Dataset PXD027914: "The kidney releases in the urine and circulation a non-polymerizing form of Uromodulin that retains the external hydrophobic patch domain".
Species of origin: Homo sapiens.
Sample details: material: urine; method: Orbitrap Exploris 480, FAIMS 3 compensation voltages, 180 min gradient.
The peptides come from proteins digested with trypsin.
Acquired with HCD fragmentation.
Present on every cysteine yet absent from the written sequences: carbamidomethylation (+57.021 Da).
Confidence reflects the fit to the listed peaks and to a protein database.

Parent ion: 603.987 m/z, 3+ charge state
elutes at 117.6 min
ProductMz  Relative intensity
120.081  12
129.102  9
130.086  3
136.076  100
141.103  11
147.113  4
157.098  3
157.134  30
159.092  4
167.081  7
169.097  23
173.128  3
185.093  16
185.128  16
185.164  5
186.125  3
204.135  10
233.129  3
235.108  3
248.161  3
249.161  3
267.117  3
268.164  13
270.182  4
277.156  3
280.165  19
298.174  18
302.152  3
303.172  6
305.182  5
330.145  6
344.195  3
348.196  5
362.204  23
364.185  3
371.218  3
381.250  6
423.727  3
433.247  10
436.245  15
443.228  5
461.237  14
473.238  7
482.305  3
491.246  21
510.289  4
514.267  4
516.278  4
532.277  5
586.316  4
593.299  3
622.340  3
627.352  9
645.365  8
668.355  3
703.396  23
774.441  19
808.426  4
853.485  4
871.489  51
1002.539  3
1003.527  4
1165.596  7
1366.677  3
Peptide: ALYPSIYMPAVLEGTGK
Reliability: 99%
Elemental formula: C84H132N18O24S; Taxon: Homo sapiens; Precursor neutral mass: 1808.939 Da
Interpreted peaks: y(1)-H2O (129.102), y(1)-NH3 (130.086), imm(Y) (136.076), int(PA-CO) (141.103), y(1) (147.113), int(PS-CO) (157.098), a(2) (157.134), int(PS-H2O) (167.081), int(PA) (169.097), int(PS) (185.093), b(2) (185.128), y(2)-H2O (186.125), y(2) (204.135), int(LY-CO) (249.161), int(PAV) (268.164), int(LY) (277.156), int(PSI-H2O) (280.165), int(PSI) (298.174), y(3) (305.182), y(4)-H2O (344.195), b(3) (348.196), y(4) (362.204), int(SIY) (364.185), int(PAVL) (381.250), y(9)++ (436.245), int(LYPS) (461.237), y(5)-H2O (473.238), y(5) (491.246), b(5)-H2O (514.267), b(5) (532.277), y(6)-H2O (586.316), b(6)-H2O (627.352), b(6) (645.365), y(7) (703.396), y(8) (774.441), b(7) (808.426), y(9)-H2O (853.485), y(9) (871.489), y(10) (1002.539), y(11) (1165.596)